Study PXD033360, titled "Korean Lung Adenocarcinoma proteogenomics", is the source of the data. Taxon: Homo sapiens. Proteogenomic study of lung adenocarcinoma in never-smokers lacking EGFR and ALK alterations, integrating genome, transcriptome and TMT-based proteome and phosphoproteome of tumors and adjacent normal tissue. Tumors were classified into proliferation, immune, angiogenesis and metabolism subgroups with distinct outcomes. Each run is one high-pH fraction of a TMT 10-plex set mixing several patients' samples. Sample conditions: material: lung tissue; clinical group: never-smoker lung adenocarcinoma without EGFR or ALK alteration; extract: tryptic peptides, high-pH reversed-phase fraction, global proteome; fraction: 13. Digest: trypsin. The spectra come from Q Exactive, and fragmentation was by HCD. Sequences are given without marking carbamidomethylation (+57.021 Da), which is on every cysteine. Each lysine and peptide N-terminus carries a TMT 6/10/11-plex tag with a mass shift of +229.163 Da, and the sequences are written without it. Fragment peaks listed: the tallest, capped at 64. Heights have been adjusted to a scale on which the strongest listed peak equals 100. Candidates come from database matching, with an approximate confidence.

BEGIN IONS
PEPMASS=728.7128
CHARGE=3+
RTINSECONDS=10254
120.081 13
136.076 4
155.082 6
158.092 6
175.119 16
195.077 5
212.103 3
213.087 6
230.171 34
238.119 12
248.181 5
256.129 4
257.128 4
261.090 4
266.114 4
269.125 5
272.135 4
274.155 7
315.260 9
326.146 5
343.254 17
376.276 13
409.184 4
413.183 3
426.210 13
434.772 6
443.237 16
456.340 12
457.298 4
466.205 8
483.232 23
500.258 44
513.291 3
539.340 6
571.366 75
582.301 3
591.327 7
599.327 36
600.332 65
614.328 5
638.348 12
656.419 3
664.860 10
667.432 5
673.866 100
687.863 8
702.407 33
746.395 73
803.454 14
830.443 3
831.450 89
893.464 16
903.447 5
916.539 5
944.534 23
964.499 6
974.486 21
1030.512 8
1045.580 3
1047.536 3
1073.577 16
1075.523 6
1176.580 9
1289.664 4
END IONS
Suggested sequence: LLDMELEM(ox)AFFVGPGNR
Certainty: probable, 90%
Alternative assignments: -
PTMs: oxidation on M8; Chemical formula: C95[13C]4H155N22[15N]O28S2; Theoretical neutral mass: 2183.0958 Da; Matched intensity: 64%; Cleavages seen: 14 of 16; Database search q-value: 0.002; Taxon: Homo sapiens; Neutral mass: 2183.117 Da; Residues the ladder does not order: P14-N16
Annotation:
y1 175.119
y4 443.237
y5 500.258
y6 599.327
y7 746.395
y8 893.464
y9 964.499
b1 343.254
b2 456.340
b3 571.366
b4 702.407
b5 831.450
b6 944.534
b7 1073.577
y1-NH3 158.092
y2-NH3 272.135
y4-NH3 426.210
y5-NH3 483.232
y6-NH3 582.301
y10-CH4SO 1047.536
y11-CH4SO 1176.580
y12-CH4SO 1289.664
a1 315.260
a5 803.454
a6 916.539
a7 1045.580
int GP 155.082
int GPG 212.103
int ME 261.090
int PGN 269.125
int GPGN 326.146
imm F 120.081
intact tag 230.171